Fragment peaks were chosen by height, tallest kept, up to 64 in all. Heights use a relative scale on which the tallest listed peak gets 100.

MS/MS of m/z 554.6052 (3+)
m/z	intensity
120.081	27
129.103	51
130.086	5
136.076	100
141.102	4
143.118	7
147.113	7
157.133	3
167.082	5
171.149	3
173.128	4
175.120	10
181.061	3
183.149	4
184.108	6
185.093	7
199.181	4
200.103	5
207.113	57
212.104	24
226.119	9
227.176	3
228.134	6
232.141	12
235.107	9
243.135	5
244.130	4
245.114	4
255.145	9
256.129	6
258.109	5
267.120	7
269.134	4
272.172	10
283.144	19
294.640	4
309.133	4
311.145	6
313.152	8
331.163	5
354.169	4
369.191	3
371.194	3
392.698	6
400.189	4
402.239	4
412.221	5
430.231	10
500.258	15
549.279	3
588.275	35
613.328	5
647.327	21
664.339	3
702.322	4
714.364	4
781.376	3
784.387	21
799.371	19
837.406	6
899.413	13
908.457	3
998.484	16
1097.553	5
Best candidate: AYSDKVVDHFNNPR
Estimated probability: 0.99
Other possibilities: none
Monoisotopic mass: 1660.7958 Da
Explained intensity: 57%
Cleavages seen: 10 of 13
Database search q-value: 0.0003
Neutral mass: 1660.794 Da
Fragment matches:
120.081	27	immonium F
129.103	51	?
130.086	5	?
136.076	100	immonium Y
141.102	4	?
143.118	7	?
147.113	7	?
157.133	3	?
167.082	5	?
171.149	3	?
173.128	4	?
175.120	10	y1
181.061	3	?
183.149	4	?
184.108	6	internal NP-28
185.093	7	?
199.181	4	?
200.103	5	?
207.113	57	a2
212.104	24	internal NP
226.119	9	?
227.176	3	?
228.134	6	?
232.141	12	?
235.107	9	b2
243.135	5	?
244.130	4	internal DK
245.114	4	?
255.145	9	y2-17
256.129	6	?
258.109	5	?
267.120	7	?
269.134	4	?
272.172	10	y2
283.144	19	?
294.640	4	?
309.133	4	?
311.145	6	?
313.152	8	internal SDK-18
331.163	5	internal SDK
354.169	4	?
369.191	3	y3-17
371.194	3	?
392.698	6	y6(2+)
400.189	4	?
402.239	4	?
412.221	5	?
430.231	10	internal SDKV
500.258	15	y4
549.279	3	y9(2+)
588.275	35	?
613.328	5	y10(2+)
647.327	21	y5
664.339	3	b6
702.322	4	?
714.364	4	y12(2+)
781.376	3	?
784.387	21	y6
799.371	19	?
837.406	6	?
899.413	13	y7
908.457	3	?
998.484	16	y8
1097.553	5	y9

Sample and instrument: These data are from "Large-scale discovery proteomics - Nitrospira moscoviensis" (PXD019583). Taxon: Nitrospira moscoviensis. Conditions of this sample: strain: M-1; genome: NZ_CP011801.1; material: cells; medium: NOB mineral salts medium with nitrite; setting: membrane bioreactor, steady state; extract: membrane protein fraction (DDM solubilised). The proteins had been digested by trypsin. Acquisition was done on Q Exactive.